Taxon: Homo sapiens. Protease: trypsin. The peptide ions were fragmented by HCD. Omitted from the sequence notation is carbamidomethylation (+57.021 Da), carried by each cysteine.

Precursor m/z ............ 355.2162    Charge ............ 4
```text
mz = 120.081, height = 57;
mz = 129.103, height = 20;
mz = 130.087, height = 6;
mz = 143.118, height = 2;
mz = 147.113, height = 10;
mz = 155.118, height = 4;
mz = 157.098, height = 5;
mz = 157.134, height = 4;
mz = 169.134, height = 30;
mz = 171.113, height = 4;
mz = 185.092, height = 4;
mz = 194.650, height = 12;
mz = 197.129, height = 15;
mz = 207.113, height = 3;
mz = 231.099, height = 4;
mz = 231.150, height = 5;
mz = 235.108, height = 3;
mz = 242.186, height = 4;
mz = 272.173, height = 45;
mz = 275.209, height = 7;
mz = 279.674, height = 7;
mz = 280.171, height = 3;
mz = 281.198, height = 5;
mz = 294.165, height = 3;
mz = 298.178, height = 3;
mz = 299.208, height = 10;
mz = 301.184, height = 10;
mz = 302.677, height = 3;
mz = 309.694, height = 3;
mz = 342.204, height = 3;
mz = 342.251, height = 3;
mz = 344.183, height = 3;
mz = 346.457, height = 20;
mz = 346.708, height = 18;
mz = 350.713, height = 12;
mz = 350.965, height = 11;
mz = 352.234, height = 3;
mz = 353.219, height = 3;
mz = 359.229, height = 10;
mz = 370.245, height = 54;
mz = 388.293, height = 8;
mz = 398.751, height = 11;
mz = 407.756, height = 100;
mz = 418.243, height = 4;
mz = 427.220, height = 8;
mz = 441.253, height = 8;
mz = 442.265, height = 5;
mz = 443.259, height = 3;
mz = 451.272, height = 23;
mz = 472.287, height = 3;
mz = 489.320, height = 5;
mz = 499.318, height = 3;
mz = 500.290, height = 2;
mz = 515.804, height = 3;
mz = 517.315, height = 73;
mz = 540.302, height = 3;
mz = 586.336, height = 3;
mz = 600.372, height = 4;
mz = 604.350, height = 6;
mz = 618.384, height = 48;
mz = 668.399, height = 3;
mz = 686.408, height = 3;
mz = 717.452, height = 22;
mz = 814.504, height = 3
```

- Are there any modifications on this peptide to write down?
  None.

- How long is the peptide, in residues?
  13 residues.

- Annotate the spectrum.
  147.113 y(1)+ +K; 275.209 y(2)+ +K; 388.293 y(3)+ +L; 194.650 y(3)++; 618.384 y(5)+ +TE; 309.694 y(5)++; 717.452 y(6)+ +V; 359.229 y(6)++; 814.504 y(7)+ +P; 407.756 y(7)++; 272.173 y(7)+++; 451.272 y(8)++ +S; 301.184 y(8)+++; 299.208 b(3)+ +KAV; 370.245 b(4)+ +A; 517.315 b(5)+ +F; 604.350 b(6)+ +S; 302.677 b(6)++; 129.103 y(1)-H2O+; 130.087 y(1)-NH3+; 600.372 y(5)-H2O+; 398.751 y(7)-H2O++; 442.265 y(8)-H2O++; 515.804 y(9)-H2O++; 281.198 b(3)-H2O+; 352.234 b(4)-H2O+; 353.219 b(4)-NH3+; 500.290 b(5)-NH3+; 586.336 b(6)-H2O+; 294.165 b(6)-NH3++; 342.251 a(4)+; 489.320 a(5)+; 350.713 precursor-H2O++++; 143.118 internal AV-CO; 157.098 internal SP-CO; 169.134 internal PV-CO; 171.113 internal AV; 185.092 internal SP; 197.129 internal PV; 207.113 internal FS-CO; 231.099 internal TE; 235.108 internal FS; 242.186 internal LK; 298.178 internal PVT; 344.183 internal TEL; 427.220 internal PVTE; 540.302 internal PVTEL; 668.399 internal PVTELK; 120.081 imm. F; 350.965 precursor-H2O++++ isotope

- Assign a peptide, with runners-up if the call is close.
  {"KAVAFSPVTELKK": "99%"}

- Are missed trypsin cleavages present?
  2, located after K1 and K12.

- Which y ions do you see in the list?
  y1, y2, y3, y5, y6, y7 and y8.